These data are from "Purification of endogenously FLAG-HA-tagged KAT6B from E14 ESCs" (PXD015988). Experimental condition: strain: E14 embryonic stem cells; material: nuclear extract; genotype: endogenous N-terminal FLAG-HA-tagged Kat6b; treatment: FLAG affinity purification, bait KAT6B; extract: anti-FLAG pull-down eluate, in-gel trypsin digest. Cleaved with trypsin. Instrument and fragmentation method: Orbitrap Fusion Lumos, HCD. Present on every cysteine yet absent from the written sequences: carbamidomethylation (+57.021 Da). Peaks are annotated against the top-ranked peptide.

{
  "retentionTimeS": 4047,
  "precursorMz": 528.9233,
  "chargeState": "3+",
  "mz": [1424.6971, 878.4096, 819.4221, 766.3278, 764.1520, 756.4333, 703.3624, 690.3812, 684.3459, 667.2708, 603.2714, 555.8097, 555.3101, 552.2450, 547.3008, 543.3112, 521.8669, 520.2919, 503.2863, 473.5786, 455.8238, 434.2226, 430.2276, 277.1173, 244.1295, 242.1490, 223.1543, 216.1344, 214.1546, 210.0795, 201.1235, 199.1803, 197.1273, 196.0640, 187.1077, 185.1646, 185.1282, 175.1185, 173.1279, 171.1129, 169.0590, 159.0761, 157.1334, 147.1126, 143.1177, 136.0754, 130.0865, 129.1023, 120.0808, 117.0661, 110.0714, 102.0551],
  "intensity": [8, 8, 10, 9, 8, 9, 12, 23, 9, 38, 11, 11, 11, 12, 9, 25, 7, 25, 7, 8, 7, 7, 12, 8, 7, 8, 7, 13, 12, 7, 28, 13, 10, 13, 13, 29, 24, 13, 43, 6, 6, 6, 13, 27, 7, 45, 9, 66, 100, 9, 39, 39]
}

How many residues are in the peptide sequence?
The peptide is 14 residues long.

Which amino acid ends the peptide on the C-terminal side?
Residue: lysine (K).

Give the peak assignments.
147.1126 (y1 +K) | 552.2450 (y5) | 667.2708 (y6 +D) | 244.1295 (b2 +KD) | 543.3112 (b5 +LSV) | 690.3812 (b6 +F) | 819.4221 (b7 +E) | 129.1023 (y1-H2O) | 130.0865 (y1-NH3) | 603.2714 (y6-CH4SO) | 216.1344 (a2) | 102.0551 (imm(E)) | 120.0808 (imm(F))

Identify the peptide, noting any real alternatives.
KDLSVFEVDGNM[Oxidation]SK (confident, 99%)

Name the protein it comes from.
Histone acetyltransferase KAT6B (Kat6b, Q8BRB7), residues 603 to 616.

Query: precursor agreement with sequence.
That is an error of -1.3 ppm, since the calculated m/z is 528.9240.

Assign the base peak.
Peak at m/z 120.0808, assigned imm(F): the immonium ion of phenylalanine.